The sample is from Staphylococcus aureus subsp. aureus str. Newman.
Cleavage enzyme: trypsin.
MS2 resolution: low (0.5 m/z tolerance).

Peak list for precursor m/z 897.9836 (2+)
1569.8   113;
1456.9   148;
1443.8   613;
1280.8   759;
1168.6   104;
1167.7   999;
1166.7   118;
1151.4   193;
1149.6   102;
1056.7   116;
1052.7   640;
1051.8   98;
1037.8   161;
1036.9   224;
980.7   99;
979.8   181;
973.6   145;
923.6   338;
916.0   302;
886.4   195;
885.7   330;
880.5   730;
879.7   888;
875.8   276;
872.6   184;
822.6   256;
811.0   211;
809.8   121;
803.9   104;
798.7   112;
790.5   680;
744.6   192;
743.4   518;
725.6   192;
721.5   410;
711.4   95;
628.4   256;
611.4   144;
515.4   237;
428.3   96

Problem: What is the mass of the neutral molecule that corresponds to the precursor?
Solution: A neutral mass of 1793.953 Da follows from (m/z − 1.00728) × 2.

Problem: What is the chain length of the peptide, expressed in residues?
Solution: The peptide is 15 residues long.

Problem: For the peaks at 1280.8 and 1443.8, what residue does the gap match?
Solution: gap=163.0; residue=tyrosine (Y); residue mass=163.1

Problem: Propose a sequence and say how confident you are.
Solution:
1) TNK(+8)YIDETTPWVLAK(+8) (99%)

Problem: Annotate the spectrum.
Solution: 515.4: b4 | 611.4: b5-NH3 | 628.4: b5 | 721.5: y6 | 725.6: b6-H2O | 743.4: b6 | 744.6: b6 isotope | 790.5: y13++ | 822.6: y7 | 872.6: b7 | 923.6: y8 | 973.6: b8 | 1052.7: y9 | 1149.6: y10-H2O | 1167.7: y10 | 1168.6: y10 isotope | 1280.8: y11 | 1443.8: y12 | 1456.9: b12 | 1569.8: b13

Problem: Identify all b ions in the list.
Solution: b4, b5, b6, b7, b8, b12 and b13.

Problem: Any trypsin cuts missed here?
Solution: Zero missed sites.

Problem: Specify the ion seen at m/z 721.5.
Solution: The peak at m/z 721.5 is assigned to y6, which represents the last 6 residues (PWVLAK), charge 1+.

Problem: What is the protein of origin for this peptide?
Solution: Methionine--tRNA ligase (metG, P67578), residues 431 to 445.